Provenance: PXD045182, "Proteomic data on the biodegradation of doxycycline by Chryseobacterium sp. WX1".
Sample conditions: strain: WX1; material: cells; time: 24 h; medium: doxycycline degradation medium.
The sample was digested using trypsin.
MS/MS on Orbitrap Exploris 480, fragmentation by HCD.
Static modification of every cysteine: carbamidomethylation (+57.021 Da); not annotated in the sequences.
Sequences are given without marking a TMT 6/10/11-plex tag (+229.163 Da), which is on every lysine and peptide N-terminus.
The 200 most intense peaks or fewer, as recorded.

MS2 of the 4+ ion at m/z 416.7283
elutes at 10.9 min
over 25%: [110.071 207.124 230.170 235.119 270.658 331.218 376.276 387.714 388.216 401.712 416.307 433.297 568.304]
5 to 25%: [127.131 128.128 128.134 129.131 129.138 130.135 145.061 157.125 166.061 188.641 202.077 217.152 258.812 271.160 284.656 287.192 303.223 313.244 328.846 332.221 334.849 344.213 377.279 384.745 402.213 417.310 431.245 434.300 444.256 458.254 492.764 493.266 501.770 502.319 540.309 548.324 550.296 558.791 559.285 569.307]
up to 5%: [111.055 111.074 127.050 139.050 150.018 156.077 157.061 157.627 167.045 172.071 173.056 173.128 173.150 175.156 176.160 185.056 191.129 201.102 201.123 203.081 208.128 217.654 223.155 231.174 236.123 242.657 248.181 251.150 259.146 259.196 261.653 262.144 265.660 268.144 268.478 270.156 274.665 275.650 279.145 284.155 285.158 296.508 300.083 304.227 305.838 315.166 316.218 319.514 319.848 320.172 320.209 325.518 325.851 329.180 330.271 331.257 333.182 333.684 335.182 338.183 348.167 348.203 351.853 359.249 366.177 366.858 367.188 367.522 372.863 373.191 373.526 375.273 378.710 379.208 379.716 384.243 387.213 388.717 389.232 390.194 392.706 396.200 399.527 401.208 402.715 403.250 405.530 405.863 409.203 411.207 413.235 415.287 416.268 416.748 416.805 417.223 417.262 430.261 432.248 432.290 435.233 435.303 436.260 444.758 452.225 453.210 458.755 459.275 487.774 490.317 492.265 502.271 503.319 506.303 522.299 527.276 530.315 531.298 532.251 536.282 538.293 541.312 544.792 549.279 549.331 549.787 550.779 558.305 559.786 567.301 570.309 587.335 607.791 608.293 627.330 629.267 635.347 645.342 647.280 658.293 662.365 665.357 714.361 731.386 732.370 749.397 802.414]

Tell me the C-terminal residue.
Lysine, symbol K.

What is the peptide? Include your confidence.
1) NSHPHLSNN(deam)GK: high

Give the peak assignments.
immonium H at 110.071, immonium H iso1 at 111.074, reporter at 127.131, reporter at 128.128, reporter at 128.134, reporter at 129.131, reporter at 129.138, reporter at 130.135, internal N(deam)G-CO at 145.061, internal N(deam)G at 173.056, internal LS-CO at 173.128, y1(2+) at 188.641, internal LS at 201.123, internal HP-CO at 207.124, internal HP-CO iso1 at 208.128, y2(2+) at 217.152, y2(2+) iso1 at 217.654, internal HL-CO at 223.155, whole tag at 230.170, whole tag iso1 at 231.174, internal HP at 235.119, internal HP iso1 at 236.123, internal HL at 251.150, b5(3+) at 268.144, b5(3+) iso1 at 268.478, y3(2+) at 274.665, b3-H2O(2+) at 275.650, b3(2+) at 284.656, b3(2+) iso1 at 285.158, b6(3+) at 305.838, internal LSN at 315.166, a1 at 316.218, internal HLS-H2O at 320.172, b4(2+) at 333.182, b4(2+) iso1 at 333.684, b7(3+) at 334.849, b7(3+) iso1 at 335.182, internal HLS at 338.183, b1 at 344.213, internal PHL at 348.203, y1-NH3 at 359.249, b8(3+) at 372.863, y1 at 376.276, y1 iso1 at 377.279, b5-H2O(2+) at 392.706, b5(2+) at 401.712, b5(2+) iso1 at 402.213, b5(2+) iso2 at 402.715, a2 at 403.250, b9(3+) at 411.207, b2-H2O at 413.235, y2-H2O at 415.287, b2 at 431.245, b2 iso1 at 432.248, y2 at 433.297, y2 iso1 at 434.300, internal PHLS at 435.233, y2 iso2 at 435.303, internal HLSN at 452.225, b6(2+) at 458.254, b6(2+) iso1 at 458.755, b7-H2O(2+) at 492.764, b7-H2O(2+) iso1 at 493.266, b7(2+) at 501.770, b7(2+) iso1 at 502.271, y3-H2O at 530.315, y3-NH3 at 531.298, a3 at 540.309, a3 iso1 at 541.312, y3 at 548.324, internal PHLSN at 549.279, y3 iso1 at 549.331, b8-H2O(2+) at 549.787, b3-H2O at 550.296, b8(2+) at 558.791, b3 at 568.304, b3 iso1 at 569.307, b3 iso2 at 570.309, b9-NH3(2+) at 607.791, b9-NH3(2+) iso1 at 608.293, y4-NH3 at 645.342, y4 at 662.365, b4 at 665.357, y5-H2O at 731.386, y5-NH3 at 732.370, y5 at 749.397, b5 at 802.414

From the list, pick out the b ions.
b1, b2, b3, b4, b5, b6, b7, b8 and b9.